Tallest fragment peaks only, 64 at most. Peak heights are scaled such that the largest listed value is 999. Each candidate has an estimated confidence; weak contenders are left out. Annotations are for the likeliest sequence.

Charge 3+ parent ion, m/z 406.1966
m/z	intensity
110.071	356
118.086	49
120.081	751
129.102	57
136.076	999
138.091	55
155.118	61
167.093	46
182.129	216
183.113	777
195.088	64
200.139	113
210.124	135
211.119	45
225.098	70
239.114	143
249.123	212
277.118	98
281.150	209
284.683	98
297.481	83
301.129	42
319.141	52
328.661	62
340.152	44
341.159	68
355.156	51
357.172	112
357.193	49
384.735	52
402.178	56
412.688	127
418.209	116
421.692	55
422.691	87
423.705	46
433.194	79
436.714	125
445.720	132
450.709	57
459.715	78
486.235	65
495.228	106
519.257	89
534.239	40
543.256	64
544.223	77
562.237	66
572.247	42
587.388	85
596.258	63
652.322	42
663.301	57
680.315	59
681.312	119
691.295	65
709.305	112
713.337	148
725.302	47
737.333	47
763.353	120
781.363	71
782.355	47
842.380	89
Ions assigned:
110.07: immonium H
118.09: y1
120.08: immonium F
136.08: immonium Y
167.09: internal-GH-CO
195.09: internal-GH
200.14: a2
210.12: b2-H2O
211.12: internal-HT-CO
239.11: internal-HT
249.12: internal-FE-CO
277.12: internal-FE
281.15: y2
301.13: internal-HY
328.66: y5++
357.17: y6++
357.19: b3-H2O
402.18: internal-THY
412.69: y7-H2O++
418.21: y3
421.69: y7++
433.19: internal-GHTH
459.72: b8-H2O++
486.24: b4-H2O
495.23: y8++
519.26: y4
543.26: b5-H2O
680.32: b6-H2O
713.34: y6
781.36: b7-H2O
842.38: y7
Putative IDs:
- QVFEGHTHYV, near certain
Mass error: +0.6 ppm | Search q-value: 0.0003 | Protein: Coatomer subunit beta' (COPB2, P35606) | Location: 136-145 | Species: Homo sapiens | Residues the ladder does not order: Q1-V2

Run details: In terms of species, the sample is from Homo sapiens. Conditions of this sample: extract: HLA-I bound peptides (immunoprecipitation). The peptides went into the measurement without being digested by a protease. Setup: Orbitrap Fusion Lumos, HCD.